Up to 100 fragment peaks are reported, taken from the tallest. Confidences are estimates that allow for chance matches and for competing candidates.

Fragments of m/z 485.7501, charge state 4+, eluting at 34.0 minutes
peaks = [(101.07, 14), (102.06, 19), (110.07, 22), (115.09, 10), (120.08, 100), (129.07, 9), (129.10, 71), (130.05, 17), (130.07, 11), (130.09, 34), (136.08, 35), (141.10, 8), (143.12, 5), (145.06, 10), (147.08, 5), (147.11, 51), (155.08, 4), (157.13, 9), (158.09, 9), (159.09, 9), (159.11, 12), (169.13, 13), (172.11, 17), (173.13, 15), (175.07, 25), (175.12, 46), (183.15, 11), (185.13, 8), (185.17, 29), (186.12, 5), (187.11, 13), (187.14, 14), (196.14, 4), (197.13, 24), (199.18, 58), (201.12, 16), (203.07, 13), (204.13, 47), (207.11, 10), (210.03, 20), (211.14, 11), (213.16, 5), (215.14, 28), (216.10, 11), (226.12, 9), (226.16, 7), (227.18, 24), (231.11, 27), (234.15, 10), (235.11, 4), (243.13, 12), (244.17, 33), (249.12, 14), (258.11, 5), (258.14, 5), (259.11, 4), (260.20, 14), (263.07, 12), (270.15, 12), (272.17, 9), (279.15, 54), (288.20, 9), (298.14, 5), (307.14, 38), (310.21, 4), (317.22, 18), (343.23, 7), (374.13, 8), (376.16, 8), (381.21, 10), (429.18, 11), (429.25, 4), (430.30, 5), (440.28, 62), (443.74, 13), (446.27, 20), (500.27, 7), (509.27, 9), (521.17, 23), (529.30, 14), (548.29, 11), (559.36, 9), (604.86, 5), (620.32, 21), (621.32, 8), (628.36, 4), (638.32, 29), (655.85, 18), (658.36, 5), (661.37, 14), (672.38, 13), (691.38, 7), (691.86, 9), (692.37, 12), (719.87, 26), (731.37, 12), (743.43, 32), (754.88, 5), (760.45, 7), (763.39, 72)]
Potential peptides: {"DSLVSGAAHREEELSALR": "high, 99%"}
Mods: none | Calculated monoisotopic mass: 1938.9759 Da | Mass error: -2.4 ppm | Intensity explained: 19% | Cleavages seen: 9 of 17 | Protein match: Huntingtin-interacting protein 1 (HIP1, O00291) | Taxon: Homo sapiens | Neutral mass: 1938.971 Da
What each peak is:
immonium E: 102.06
immonium H: 110.07
y(1)-17: 158.09
a(2): 175.07
y(1): 175.12
b(2): 203.07
y(2): 288.20
b(3)-18: 298.14
y(4)-17: 429.25
y(4): 446.27
y(14)(3+): 509.27
y(5): 559.36
y(10)(2+): 620.32
y(11)(2+): 655.85
y(13)(2+): 719.87
y(14)-17(2+): 754.88
y(14)(2+): 763.39

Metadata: The origin of the sample is Homo sapiens. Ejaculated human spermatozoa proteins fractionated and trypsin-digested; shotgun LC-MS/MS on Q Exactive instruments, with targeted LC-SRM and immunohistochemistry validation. Sample conditions: material: ejaculated spermatozoa. Cleavage enzyme: trypsin. Peptides were fragmented with HCD.